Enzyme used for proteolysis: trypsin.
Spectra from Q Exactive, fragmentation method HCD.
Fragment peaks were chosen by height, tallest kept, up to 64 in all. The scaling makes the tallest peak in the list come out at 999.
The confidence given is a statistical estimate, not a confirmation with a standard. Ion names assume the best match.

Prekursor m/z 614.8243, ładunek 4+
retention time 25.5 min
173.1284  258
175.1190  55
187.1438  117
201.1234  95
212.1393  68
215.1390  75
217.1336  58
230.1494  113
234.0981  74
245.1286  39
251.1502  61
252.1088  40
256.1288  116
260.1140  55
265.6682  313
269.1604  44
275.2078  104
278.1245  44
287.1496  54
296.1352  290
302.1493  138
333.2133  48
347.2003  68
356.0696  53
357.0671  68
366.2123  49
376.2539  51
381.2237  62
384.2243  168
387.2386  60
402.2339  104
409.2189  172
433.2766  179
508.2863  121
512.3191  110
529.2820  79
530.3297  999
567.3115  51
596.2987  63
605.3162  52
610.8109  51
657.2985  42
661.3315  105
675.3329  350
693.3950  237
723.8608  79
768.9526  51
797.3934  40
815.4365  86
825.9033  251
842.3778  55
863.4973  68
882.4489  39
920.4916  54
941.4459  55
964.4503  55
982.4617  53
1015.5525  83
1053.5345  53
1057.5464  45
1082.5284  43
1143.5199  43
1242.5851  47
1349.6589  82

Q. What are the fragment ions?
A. y2 +KK at 275.21, y3 +T at 376.25, y4 +G at 433.28, y5 +P at 530.33, y5++ at 265.67, y6 +Y at 693.40, y6++ at 347.20, y8 +GI at 863.50, b3 +GTH at 296.14, b4 +L at 409.22, b5 +V at 508.29, b10 at 920.49, b11 +H at 1057.55, b11++ at 529.28, b12++ +Y at 610.81, b13 +E at 1349.66, b13++ at 675.33, b14++ +P at 723.86, b15++ +F at 797.39, b16++ +G at 825.90, b17++ +I at 882.45, y5-H2O at 512.32, b3-H2O at 278.12, b21-H2O++ at 1082.53, a4 at 381.22, int(TK-H2O) at 212.14, int(PF-CO) at 217.13, int(TK) at 230.15, int(PF) at 245.13, int(HL) at 251.15, int(PGT) at 256.13, int(PFG) at 302.15, int(PGTK) at 384.22

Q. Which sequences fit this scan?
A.
  GTHLVNAGGIHYEPFGIYPGTKK, probability 0.99

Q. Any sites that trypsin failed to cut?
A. The missed-cleavage count is 1, with no cut after K22.

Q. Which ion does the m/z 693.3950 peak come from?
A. You are looking at y6 at m/z 693.3950, which corresponds to the last 6 residues (YPGTKK), charge 1+.

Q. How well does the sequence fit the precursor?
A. Calculated m/z 614.8235 implies an error of +1.3 ppm.